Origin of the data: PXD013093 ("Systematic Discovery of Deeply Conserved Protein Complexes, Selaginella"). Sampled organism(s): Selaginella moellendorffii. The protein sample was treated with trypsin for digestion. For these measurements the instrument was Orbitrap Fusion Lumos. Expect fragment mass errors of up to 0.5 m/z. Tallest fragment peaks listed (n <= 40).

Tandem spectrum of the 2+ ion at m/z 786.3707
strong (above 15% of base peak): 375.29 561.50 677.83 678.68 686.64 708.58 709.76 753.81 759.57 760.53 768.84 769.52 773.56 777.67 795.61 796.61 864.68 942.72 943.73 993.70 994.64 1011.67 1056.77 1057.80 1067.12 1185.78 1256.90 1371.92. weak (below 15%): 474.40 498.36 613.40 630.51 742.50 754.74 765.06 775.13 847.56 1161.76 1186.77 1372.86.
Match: SIDAENFSFSVNGGK
Confidence in the match: 0.99
Monoisotopic mass: 1570.7264 Da | Mass error: +0.3 ppm | Intensity explained: 80% | Stretches of unproven order: S1-I2, N12-K15
Matched peaks: y8 at 795.61, y10 at 1056.77, y6 at 561.50, y9 at 942.72, y7 at 708.58, precursor-H2O^2 at 777.67, b7-NH3 at 760.53, b7-H2O at 759.57, y11 at 1185.78, y13 at 1371.92, y10 M+1 at 1057.80, y13^2 at 686.64, y8 M+1 at 796.61, y4 at 375.29, y9 M+1 at 943.73, b9-H2O at 993.70, y7 M+1 at 709.76, b9 at 1011.67, y12 at 1256.90, b8 at 864.68, y11 M+1 at 1186.77, y5 at 474.40, y13 M+1 at 1372.86, b8-NH3 at 847.56, b6 at 630.51, b6-NH3 at 613.40, b5-H2O at 498.36